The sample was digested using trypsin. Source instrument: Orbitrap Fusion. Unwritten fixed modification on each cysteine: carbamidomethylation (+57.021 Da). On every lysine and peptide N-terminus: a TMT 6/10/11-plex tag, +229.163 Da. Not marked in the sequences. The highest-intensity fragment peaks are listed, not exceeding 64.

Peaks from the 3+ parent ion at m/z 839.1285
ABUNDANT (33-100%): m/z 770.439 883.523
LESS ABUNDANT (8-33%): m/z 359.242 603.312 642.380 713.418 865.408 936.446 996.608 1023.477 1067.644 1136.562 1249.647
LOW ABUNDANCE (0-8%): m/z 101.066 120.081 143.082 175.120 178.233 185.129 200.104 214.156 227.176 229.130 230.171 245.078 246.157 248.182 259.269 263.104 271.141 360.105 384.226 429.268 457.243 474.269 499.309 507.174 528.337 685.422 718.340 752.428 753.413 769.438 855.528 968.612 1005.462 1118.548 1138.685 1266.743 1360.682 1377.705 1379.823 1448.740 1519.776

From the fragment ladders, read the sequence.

In neutral form, the 3+ precursor at m/z 839.1285 has a mass of 2514.364 Da.

y series | from C-terminus | start H2O + H+ (19.018):
y1 175.120: +156.102 = R
y2 246.157: +71.037 = A
y3 359.242: +113.085 = L/I
y4 474.269: +115.027 = D
y5 603.312: +129.043 = E
y6 718.340: +115.028 = D
y7 865.408: +147.068 = F
y8 936.446: +71.038 = A
y9 1023.477: +87.031 = S
y10 1136.562: +113.085 = L/I
y11 1249.647: +113.085 = L/I
y12 1377.705: +128.058 = Q
y13 1448.740: +71.035 = A
y14 1519.776: +71.036 = A
Whole peptide (MH+) minus the last y ion: 995.59 = an open gap

Series: b; read from: N-terminus; start: a proton (1.007):
b? 429.268: +428.261 = a mass that would fit A + Q, after taking off the terminal +229.16
b? 528.337: +99.069 = V
b? 642.380: +114.043 = N
b? 713.418: +71.038 = A
b? 770.439: +57.021 = G
b? 883.523: +113.084 = L/I
b? 996.608: +113.085 = L/I
b? 1067.644: +71.036 = A
b? 1138.685: +71.041 = A
b? 1266.743: +128.058 = Q
b? 1379.823: +113.080 = L/I

Sequence with mass gaps: [gap 428.261]VNAGLLAAQLLSAFDEDLAR. L stands for leucine or isoleucine, which have the same mass.

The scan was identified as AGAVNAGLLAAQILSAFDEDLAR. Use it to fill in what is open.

428.261: (tmt)-AGA, 428.259 by calculation
Its calculated mass is 2514.364 Da, and the precursor gives 2514.364.

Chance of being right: 99%
Assigned peaks:
175.120,y1
246.157,y2
359.242,y3
474.269,y4
603.312,y5
718.340,y6
865.408,y7
936.446,y8
1023.477,y9
1136.562,y10
1249.647,y11
1377.705,y12
1448.740,y13
1519.776,y14
429.268,b3
528.337,b4
642.380,b5
713.418,b6
770.439,b7
883.523,b8
996.608,b9
1067.644,b10
1138.685,b11
1266.743,b12
1379.823,b13
229.130,y2-NH3
457.243,y4-NH3
1005.462,y9-H2O
1118.548,y10-H2O
1360.682,y12-NH3
752.428,b7-H2O
753.413,b7-NH3
685.422,a6
855.528,a8
968.612,a9
143.082,internal AA
185.129,internal LA
200.104,internal AQ
227.176,internal LL
245.078,internal DE
263.104,internal FD
271.141,internal AAQ
360.105,internal DED
384.226,internal LAAQ
507.174,internal FDED
120.081,imm F
230.171,cleaved tag